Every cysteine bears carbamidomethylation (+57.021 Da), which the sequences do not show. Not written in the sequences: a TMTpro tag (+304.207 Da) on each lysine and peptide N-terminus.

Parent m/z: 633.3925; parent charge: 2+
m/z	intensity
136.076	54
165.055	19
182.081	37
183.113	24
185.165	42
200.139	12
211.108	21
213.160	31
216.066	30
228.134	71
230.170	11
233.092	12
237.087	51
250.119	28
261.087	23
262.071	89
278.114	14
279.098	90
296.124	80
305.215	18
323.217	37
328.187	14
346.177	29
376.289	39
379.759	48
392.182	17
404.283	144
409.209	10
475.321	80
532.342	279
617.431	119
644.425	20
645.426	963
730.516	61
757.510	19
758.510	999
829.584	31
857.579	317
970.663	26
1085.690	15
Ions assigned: {"Imm-Y": 136.076, "y1": 182.081, "int LV-CO": 185.165, "int LN-CO": 200.139, "int LV": 213.160, "int LN": 228.134, "y2-H2O": 278.114, "y2-NH3": 279.098, "y2": 296.124, "tag ion": 305.215, "a1": 376.289, "y3-NH3": 392.182, "b1": 404.283, "y3": 409.209, "b2": 475.321, "b3": 532.342, "a4": 617.431, "b4": 645.426, "a5": 730.516, "b5": 758.510, "a6": 829.584, "b6": 857.579, "b7": 970.663}
Sequences that fit:
* VAGLLVLNY (0.99)
Modifications: only the fixed ones
Molecular formula: C54[13C]7H101N11[15N]2O15
Monoisotopic mass: 1264.7716 Da
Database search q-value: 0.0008
Protein: Carbamoyl-phosphate synthase [ammonia], mitochondrial (Cps1, Q8C196)
Species: Mus musculus
Measured neutral mass: 1264.770 Da

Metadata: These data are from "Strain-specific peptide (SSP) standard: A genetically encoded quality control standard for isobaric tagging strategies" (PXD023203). Organism(s): Mus musculus. Experimental condition: material: liver; mixed channels: liver from 8 mouse strains (129S1/SvImJ, A/J, C57BL/6J, CAST/EiJ, NOD/ShiLtJ, NZO/HlLtJ, PWK/PhJ, WSB/EiJ). Digestion of the proteins employed trypsin. The mass spectrometer used was Orbitrap Eclipse, with HCD as the fragmentation method.